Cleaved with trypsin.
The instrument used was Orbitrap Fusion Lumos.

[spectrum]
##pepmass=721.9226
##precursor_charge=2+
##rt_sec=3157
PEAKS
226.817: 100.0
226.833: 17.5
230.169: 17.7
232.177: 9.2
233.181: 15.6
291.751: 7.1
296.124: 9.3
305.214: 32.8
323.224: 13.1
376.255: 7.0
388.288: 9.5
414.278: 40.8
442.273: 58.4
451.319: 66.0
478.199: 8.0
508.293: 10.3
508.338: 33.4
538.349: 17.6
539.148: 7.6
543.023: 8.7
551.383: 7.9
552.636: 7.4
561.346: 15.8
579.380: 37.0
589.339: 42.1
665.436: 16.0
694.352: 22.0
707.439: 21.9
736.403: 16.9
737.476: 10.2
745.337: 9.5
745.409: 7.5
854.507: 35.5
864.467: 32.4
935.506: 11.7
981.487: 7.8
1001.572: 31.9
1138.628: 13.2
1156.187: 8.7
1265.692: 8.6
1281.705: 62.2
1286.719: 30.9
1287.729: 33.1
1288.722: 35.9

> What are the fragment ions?
mz,ion
305.21,whole tag
414.28,a(1)
442.27,b(1)
451.32,y(1)
508.34,y(2)
561.35,a(2)
579.38,y(3)
589.34,b(2)
707.44,y(4)
736.40,b(3)
854.51,y(5)
864.47,b(4)
935.51,b(5)
1001.57,y(6)

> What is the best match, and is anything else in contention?
(tmtpro)-HFFQAGK(tmtpro)
Confidence in the match: 99%
Other contenders: none